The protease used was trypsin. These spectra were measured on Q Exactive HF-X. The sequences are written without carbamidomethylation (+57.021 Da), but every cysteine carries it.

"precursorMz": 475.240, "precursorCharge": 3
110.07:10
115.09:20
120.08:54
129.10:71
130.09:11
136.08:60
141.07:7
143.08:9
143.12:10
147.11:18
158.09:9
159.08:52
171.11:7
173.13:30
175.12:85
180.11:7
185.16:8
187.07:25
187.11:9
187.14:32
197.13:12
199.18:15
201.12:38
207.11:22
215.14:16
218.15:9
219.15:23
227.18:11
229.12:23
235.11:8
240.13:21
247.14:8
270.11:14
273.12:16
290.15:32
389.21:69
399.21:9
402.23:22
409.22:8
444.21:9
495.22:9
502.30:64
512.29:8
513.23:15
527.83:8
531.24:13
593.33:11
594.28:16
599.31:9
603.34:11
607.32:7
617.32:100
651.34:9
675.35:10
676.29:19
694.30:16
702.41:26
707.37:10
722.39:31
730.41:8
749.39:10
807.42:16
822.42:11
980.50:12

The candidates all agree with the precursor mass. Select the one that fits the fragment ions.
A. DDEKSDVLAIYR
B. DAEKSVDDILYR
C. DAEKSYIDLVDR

Answer: C (DAEKSYIDLVDR). Ion types: b and y; matched: 1 for A, 5 for B and 11 for C.

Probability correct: 99%
Identified fragments: [(175.12, "y1"), (290.15, "y2"), (389.21, "y3"), (502.30, "y4"), (617.32, "y5"), (730.41, "y6"), (980.50, "y8"), (187.07, "b2"), (444.21, "b4"), (531.24, "b5"), (694.30, "b6"), (158.09, "y1-NH3"), (273.12, "y2-NH3"), (599.31, "y5-H2O"), (513.23, "b5-H2O"), (676.29, "b6-H2O"), (159.08, "a2"), (201.12, "int. ID-CO"), (229.12, "int. ID"), (136.08, "Imm-Y")]